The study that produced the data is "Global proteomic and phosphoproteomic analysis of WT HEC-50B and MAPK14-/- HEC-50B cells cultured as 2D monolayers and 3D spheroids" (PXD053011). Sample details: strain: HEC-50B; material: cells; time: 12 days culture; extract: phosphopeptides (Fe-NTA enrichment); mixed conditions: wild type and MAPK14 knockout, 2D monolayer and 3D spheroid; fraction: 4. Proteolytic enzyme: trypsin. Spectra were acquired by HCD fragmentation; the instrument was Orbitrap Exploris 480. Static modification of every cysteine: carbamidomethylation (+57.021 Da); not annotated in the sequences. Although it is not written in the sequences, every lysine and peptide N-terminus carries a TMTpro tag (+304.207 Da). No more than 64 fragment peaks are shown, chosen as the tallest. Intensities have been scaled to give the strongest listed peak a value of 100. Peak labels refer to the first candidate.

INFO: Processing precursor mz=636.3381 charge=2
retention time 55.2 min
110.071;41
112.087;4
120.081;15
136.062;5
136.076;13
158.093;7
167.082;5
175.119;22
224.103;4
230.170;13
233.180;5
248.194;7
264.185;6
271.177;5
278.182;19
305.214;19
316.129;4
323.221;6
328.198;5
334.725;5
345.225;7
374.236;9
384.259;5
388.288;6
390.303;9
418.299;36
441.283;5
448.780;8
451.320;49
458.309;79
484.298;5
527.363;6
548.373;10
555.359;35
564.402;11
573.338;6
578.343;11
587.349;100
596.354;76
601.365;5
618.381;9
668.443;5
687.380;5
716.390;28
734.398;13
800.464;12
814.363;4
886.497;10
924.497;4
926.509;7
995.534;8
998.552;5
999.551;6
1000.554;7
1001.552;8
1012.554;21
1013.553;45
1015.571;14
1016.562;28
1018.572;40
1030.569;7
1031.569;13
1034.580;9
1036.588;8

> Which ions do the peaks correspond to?
m/z 112.09: immonium R-NH3
m/z 158.09: y(1)-NH3+
m/z 175.12: y(1)+
m/z 271.18: y(2)-NH3+
m/z 305.21: tag ion
m/z 328.20: y(3)-NH3+
m/z 345.23: y(3)+
m/z 441.28: y(4)-NH3+
m/z 458.31: y(4)+
m/z 573.34: y(5)+
m/z 587.35: p-H3PO4++
m/z 601.37: b(3)-H3PO4+
m/z 687.38: y(6)+
m/z 716.39: b(4)-H3PO4+
m/z 800.46: y(7)+
m/z 814.36: b(4)+
m/z 886.50: b(6)-H3PO4+

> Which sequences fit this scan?
* S[Phospho]LNDLGLR | 99%

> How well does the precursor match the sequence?
By calculation the m/z is 636.3376, which means an error of +0.7 ppm.